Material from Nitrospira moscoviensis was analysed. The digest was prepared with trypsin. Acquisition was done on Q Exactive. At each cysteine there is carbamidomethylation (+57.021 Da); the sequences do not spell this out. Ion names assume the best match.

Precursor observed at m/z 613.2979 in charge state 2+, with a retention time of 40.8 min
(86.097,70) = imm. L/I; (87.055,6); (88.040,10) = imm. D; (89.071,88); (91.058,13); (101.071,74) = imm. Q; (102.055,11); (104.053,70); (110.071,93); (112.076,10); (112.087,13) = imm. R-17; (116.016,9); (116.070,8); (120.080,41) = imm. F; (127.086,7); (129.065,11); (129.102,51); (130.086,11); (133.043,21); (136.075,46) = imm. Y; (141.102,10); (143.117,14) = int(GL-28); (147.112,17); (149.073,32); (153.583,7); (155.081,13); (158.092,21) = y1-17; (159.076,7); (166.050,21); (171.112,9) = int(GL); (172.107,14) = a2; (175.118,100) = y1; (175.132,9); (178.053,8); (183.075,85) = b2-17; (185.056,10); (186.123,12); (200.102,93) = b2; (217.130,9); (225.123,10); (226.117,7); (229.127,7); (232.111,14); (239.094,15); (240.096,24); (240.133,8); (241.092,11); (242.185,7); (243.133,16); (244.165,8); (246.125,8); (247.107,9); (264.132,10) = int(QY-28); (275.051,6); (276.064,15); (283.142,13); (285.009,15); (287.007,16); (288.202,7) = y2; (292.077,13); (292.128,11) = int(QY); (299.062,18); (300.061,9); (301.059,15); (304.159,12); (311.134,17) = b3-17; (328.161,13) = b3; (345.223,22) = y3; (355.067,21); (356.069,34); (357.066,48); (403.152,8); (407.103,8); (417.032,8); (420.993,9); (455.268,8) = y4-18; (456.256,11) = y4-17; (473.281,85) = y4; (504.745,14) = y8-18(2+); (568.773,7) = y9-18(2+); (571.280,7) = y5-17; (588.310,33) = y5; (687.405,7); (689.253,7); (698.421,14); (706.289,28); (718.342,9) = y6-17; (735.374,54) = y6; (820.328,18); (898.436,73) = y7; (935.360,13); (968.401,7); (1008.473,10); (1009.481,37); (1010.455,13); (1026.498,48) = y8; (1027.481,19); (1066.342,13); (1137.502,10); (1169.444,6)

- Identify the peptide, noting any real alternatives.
  AQQYFDQGLR
Posterior probability: 0.99

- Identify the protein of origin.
  Tetratricopeptide repeat protein (NITMOv2_0020, A0A0K2G6J2), residues 64 to 73.

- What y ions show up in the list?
  y1, y2, y3, y4, y5, y6, y7 and y8.